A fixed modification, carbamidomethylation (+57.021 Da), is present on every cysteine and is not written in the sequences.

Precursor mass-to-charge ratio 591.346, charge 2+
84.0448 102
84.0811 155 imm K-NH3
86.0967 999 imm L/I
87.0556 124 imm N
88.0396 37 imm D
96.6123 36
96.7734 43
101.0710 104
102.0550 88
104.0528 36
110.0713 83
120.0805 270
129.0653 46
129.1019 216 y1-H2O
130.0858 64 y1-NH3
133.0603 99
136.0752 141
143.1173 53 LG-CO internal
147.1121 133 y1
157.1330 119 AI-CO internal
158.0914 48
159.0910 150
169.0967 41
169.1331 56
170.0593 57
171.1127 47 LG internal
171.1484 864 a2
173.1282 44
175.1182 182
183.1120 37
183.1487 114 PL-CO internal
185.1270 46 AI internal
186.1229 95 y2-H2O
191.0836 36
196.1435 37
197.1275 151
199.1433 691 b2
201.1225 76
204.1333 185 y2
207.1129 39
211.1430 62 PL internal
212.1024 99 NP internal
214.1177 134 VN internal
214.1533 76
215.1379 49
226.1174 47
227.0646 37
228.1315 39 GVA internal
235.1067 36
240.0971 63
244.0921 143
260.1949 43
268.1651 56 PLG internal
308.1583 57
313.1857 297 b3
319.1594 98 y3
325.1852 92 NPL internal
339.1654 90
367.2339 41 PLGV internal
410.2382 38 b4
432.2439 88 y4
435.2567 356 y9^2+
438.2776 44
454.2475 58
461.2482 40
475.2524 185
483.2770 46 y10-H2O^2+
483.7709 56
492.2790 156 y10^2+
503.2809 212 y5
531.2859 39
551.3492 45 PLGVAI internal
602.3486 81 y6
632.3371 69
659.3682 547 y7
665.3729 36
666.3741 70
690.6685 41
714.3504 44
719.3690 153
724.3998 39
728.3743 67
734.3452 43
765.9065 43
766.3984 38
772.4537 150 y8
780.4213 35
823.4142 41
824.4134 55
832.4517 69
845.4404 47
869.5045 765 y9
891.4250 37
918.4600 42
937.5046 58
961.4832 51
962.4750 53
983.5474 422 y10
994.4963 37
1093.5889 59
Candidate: VVNPLGVAIDGK [0.99]
Share of listed intensity explained: 64%; Precursor neutral mass: 1180.677 Da; Residues the ladder does not order: none

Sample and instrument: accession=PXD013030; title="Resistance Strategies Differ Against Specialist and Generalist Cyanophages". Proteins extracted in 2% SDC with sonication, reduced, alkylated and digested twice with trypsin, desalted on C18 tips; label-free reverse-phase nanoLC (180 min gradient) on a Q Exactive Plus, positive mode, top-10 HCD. Sample details: organism: Synechococcus; treatment: cyanophage infection. Cleaved with trypsin. The experiment used HCD for fragmentation.